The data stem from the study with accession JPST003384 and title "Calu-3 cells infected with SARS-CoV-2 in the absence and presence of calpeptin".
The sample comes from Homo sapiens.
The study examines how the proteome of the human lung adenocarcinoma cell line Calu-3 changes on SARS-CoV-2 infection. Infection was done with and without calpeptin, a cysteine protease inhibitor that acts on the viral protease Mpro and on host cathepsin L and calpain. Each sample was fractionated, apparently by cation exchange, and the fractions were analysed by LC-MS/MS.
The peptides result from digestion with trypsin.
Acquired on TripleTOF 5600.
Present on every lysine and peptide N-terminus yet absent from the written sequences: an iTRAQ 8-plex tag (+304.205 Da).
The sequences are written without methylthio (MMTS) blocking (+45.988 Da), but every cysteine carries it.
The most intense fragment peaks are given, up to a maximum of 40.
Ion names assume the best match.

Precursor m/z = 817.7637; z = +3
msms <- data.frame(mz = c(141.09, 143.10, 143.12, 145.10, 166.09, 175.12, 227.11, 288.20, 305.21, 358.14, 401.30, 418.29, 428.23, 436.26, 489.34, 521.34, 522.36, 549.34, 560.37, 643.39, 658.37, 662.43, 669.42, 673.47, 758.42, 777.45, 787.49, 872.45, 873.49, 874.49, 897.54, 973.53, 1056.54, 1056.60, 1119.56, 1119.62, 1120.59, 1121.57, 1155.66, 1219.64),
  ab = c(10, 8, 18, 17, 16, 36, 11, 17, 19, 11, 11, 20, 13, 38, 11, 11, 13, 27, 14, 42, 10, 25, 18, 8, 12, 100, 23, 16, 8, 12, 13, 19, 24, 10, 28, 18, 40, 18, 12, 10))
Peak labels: 175.12 = y1 +R, 288.20 = y2 +L, 643.39 = y6, 758.42 = y7 +D, 872.45 = y8 +N, 436.26 = b1 +M, 549.34 = b2 +L, 662.43 = b3 +L, 777.45 = b4 +D, 874.49 = b5 +P, 1056.54 = y10-CH4SO, 521.34 = a2, 358.14 = int(DGNA)
Likeliest peptide: MLLDPMGGIVM(+15.99)TNDGNAILR, 0.70 or MLLDPM(+15.99)GGIVMTNDGNAILR, 0.25
The peaks do not settle the modification site.
From protein: T-complex protein 1 subunit gamma (CCT3, P49368)
Location: 49-68
Observed mass: 2450.269 Da